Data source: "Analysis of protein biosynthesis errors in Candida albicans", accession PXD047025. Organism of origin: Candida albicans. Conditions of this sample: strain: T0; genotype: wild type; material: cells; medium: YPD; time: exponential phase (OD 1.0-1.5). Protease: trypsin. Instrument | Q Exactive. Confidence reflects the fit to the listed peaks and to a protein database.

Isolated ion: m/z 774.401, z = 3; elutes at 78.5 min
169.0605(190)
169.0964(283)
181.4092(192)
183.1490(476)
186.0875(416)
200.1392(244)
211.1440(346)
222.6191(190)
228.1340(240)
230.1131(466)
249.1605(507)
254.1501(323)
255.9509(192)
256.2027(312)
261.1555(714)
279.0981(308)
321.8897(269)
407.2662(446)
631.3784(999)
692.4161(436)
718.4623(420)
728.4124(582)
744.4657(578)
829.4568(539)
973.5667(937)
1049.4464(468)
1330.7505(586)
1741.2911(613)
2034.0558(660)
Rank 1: YLQDGDEVEVSITQIGTLVNK
Confidence: fairly high
Mods: none | Theoretical neutral mass: 2320.1798 Da | Backbone bonds with an ion: 5 of 20 | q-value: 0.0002 | Protein: Fumarylacetoacetase-like C-terminal domain-containing protein (CAALFM_C207980WA, A0A1D8PI10) | Position in protein: 268-288 | Species: Candida albicans | Measured neutral mass: 2320.181 Da | Order not shown by the fragments: Y1-E9, V10-I12, T13-Q14, G16-V19, N20-K21
Peak identities:
| m/z | ion |
|---|---|
| 249.1605 | a2 |
| 261.1555 | y2 |
| 631.3784 | y6 |
| 744.4657 | y7 |
| 973.5667 | y9 |
| 1049.4464 | b9 |